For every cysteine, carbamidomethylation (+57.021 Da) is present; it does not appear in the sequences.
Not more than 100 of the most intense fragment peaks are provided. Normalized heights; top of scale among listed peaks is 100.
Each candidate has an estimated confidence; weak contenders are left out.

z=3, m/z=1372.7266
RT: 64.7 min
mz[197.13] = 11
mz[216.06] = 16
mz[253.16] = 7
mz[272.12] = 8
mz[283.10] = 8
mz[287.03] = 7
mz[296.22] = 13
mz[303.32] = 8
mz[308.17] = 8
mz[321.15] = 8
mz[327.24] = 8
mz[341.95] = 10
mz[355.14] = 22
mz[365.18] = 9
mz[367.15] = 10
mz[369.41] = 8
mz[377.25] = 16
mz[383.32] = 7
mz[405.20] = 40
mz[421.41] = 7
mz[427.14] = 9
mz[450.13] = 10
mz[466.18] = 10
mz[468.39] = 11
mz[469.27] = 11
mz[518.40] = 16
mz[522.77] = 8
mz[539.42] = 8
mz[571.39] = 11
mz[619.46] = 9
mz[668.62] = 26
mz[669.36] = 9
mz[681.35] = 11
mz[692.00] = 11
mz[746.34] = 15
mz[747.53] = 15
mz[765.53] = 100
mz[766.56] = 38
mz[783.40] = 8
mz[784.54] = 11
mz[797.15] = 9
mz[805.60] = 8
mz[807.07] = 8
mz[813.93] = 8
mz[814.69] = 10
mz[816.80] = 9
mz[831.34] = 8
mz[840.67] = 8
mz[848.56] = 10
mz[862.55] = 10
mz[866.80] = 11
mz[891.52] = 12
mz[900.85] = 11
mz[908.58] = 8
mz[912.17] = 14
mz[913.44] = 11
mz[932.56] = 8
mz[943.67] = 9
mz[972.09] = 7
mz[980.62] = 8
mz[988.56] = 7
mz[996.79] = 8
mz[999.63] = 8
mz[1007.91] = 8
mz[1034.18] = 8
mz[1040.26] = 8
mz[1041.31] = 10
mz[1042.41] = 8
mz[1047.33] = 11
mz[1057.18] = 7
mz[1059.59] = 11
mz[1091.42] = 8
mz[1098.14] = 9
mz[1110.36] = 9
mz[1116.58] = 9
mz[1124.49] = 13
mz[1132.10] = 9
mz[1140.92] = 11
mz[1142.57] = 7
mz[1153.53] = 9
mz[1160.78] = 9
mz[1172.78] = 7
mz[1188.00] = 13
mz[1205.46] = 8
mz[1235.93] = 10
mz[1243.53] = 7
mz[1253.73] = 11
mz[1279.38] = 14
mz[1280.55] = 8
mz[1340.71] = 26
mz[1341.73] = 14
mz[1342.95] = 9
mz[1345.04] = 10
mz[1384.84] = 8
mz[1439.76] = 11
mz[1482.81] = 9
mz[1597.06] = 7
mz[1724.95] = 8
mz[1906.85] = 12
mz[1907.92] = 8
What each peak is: y(5)+ 571.39 | y(6)+ 668.62 | y(7)+ 765.53 | y(8)+ 866.80 | y(11)+ 1253.73 | y(12)+ 1340.71 | y(13)+ 1439.76 | y(17)+ 1906.85 | b(2)+ 216.06 | b(3)+ 303.32 | b(7)+ 681.35 | b(9)+ 891.52 | b(10)+ 988.56 | b(32)++ 1724.95 | y(7)-H2O+ 747.53 | y(8)-H2O+ 848.56 | b(5)-H2O+ 469.27 | y(10)+ or y(20)++ 1124.49 | y(7)+ 13C 766.56 | y(12)+ 13C 1341.73 | y(17)+ 13C 1907.92
Best hit: SQSPSPPPLPEDLEKAPVVLQPEQIVSEEETPPPLLTK
Est. probability: 0.90
Modified residues: none
Precursor mass error: +0.3 ppm
Bonds covered: 13 of 37
Species: Mus musculus
Order taken from the database: S1-Q2, P4-P7, P8-L9, E11-Q21, P22-I25, P34-K38

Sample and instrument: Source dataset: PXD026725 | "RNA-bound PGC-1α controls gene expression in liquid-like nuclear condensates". The analysed material came from Mus musculus. Proteins were cut into peptides with trypsin. Low-resolution MS/MS; allow 0.5 m/z on fragment masses.